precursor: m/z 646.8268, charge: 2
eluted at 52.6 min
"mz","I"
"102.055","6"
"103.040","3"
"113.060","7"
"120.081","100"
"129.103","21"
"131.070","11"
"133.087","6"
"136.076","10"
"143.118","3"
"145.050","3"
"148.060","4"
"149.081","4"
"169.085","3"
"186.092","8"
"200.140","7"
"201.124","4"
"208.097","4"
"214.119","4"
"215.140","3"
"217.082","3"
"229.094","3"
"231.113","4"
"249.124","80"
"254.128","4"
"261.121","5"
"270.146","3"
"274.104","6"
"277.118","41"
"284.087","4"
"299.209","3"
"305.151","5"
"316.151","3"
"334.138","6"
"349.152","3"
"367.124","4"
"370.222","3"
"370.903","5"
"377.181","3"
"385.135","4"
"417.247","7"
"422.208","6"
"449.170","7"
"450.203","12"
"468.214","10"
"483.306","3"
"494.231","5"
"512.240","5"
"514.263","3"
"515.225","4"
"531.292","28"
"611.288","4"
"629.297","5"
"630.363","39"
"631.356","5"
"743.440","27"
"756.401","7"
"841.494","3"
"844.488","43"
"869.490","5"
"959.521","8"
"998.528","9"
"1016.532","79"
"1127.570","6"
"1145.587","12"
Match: FEGDTLVNRIE (very strong)
Calculated mass: 1291.6408 Da; Mass error: -1.4 ppm; Matched intensity: 71%; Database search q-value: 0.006; Source protein: Green fluorescent protein (GFP, P42212); Taxon: Aequorea victoria
Assignments: 102.06 [immonium E], 120.08 [immonium F], 148.06 [y1], 214.12 [int VN], 215.14 [int TL], 217.08 [int DT], 249.12 [a2], 274.10 [int GDT], 277.12 [b2], 334.14 [b3], 370.22 [int VNR], 417.25 [y3], 449.17 [b4], 483.31 [int LVNR], 514.26 [y4-NH3], 531.29 [y4], 630.36 [y5], 743.44 [y6], 844.49 [y7], 959.52 [y8], 998.53 [y9-H2O], 1016.53 [y9], 1127.57 [b10-H2O], 1145.59 [b10]

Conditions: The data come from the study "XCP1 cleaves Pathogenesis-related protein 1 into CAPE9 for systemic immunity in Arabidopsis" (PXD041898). The sample derives from Arabidopsis thaliana. Recorded for this sample: material: Leaf; genotype: wild type; treatment: salicylic acid. Proteins were proteolysed with trypsin. The mass spectrometer was Q Exactive HF.